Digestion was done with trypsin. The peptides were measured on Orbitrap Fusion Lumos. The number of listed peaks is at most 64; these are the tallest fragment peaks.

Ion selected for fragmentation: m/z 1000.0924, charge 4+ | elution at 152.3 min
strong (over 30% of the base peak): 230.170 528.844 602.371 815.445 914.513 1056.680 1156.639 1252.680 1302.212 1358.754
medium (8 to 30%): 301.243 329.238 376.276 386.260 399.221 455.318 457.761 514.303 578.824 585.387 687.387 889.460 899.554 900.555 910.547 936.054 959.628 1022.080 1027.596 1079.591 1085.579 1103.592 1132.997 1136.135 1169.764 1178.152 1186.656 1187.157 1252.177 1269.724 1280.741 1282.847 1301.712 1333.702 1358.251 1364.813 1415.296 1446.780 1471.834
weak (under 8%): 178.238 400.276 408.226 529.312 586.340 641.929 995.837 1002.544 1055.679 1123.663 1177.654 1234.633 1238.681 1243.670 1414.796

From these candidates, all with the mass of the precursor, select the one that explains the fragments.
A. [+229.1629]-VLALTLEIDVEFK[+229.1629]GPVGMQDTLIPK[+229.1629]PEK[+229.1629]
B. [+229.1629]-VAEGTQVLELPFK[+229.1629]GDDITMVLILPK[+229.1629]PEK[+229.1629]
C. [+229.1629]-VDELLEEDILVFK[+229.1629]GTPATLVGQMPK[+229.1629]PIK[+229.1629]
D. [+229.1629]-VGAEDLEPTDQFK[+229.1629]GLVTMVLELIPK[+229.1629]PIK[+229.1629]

B ([+229.1629]-VAEGTQVLELPFK[+229.1629]GDDITMVLILPK[+229.1629]PEK[+229.1629]). Count of matched b and y ions: 12 for A, 29 for B, 2 for C and 6 for D.

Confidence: 99%
What each peak is: y_1 376.276, y_3 602.371, y_4 959.628, y_5 1056.680, y_5++ 528.844, y_6 1169.764, y_6++ 585.387, y_7 1282.847, y_7++ 641.929, y_18++ 1364.813, b_1 329.238, b_2 400.276, b_3 529.312, b_4 586.340, b_5 687.387, b_6 815.445, b_7 914.513, b_8 1027.596, b_9 1156.639, b_10 1269.724, b_13++ 936.054, b_15++ 1022.080, b_16++ 1079.591, b_17++ 1136.135, b_18++ 1186.656, b_19++ 1252.177, b_20++ 1301.712, b_21++ 1358.251, b_22++ 1414.796, b_18-H2O++ 1177.654, b_18-NH3++ 1178.152, b_19-NH3++ 1243.670, a_1 301.243, prec-NH3++++ 995.837, internal PK[+229.1629] 455.318, internal PFK[+229.1629]GDD 889.460, tag ion 230.170, b_18++ 13C 1187.157, b_19++ 13C 1252.680, b_20++ 13C 1302.212